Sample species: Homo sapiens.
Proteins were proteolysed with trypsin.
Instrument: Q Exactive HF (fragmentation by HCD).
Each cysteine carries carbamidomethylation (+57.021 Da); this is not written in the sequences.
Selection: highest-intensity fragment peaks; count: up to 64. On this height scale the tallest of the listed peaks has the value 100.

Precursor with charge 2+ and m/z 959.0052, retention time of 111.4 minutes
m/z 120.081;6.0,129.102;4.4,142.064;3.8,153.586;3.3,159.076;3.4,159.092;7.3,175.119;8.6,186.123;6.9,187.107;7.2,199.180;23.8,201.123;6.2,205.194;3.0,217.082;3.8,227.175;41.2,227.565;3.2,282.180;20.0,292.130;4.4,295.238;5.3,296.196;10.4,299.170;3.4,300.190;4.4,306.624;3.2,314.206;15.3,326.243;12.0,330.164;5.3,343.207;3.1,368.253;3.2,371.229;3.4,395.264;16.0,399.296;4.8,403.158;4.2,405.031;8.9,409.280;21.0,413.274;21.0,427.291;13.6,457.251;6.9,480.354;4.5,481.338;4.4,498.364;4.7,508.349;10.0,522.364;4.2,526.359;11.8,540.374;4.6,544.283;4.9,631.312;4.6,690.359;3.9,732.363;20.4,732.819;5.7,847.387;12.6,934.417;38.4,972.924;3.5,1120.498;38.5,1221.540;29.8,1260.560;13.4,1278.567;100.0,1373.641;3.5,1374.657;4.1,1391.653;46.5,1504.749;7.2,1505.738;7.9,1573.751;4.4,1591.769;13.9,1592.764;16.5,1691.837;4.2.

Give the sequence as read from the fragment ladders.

Precursor m/z = 959.0052, charge = 2+, neutral mass = 1915.996 Da.

Take water plus a proton (19.018) as the start and read the y series from the C-terminus:
y1 175.119: +156.101 = R
y3 343.207: +168.088 = possibly A + P (order not shown)
y? 457.251: +114.044 = possibly N, or G + G
y? 544.283: +87.032 = S
y? 631.312: +87.029 = S
y? 732.363: +101.051 = T
y? 847.387: +115.024 = D
y? 934.417: +87.030 = S
y? 1120.498: +186.081 = W
y? 1221.540: +101.042 = T
y? 1278.567: +57.027 = G
y? 1391.653: +113.086 = L/I
y? 1504.749: +113.096 = L/I
y? 1591.769: +87.020 = S
Between the last y ion and the whole peptide (MH+): 325.23 = a stretch that the mass alone does not identify

b ladder as read from the N-terminus, with a proton (1.007) as the base:
b2 227.175: +226.168 = possibly L/I + L/I
b3 326.243: +99.068 = V
b4 413.274: +87.031 = S
b5 526.359: +113.085 = L/I

Combined: [226.168]VSLLGTWSDTSS[114.044][168.088]R. These steps give only the mass of each gap. Read L as L or I.

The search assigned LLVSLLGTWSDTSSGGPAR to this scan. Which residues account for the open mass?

- LL: calculated 226.168, observed 226.168
- GG: calculated 114.043, observed 114.044
- PA: calculated 168.090, observed 168.088
The whole peptide comes to 1916.000 Da, against 1915.996 measured.

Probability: 99%
Annotated peaks:
  1278.567 y13
  1391.653 y14
  227.175 b2
  1120.498 y11
  934.417 y10
  1221.540 y12
  199.180 a2
  413.274 b4
  732.363 y8
  282.180 int(LVS-H2O)
  1592.764 y16 M+1
  395.264 b4-H2O
  314.206 int(SLL)
  1591.769 y16
  1260.560 y13-H2O
  847.387 y9
  326.243 b3
  526.359 b5
  296.196 int(SLL-H2O)
  508.349 b5-H2O
  175.119 y1
  159.092 imm. W
  187.107 int(VS)
  1504.749 y15
  457.251 y5
  201.123 int(SL)
  544.283 y6
  498.364 a5
  631.312 y7
  1573.751 y16-H2O
  300.190 int(LVS)
  217.082 int(DT)
  1373.641 y14-H2O
  371.229 int(SLLG)
  159.076 int(GT)
  343.207 y3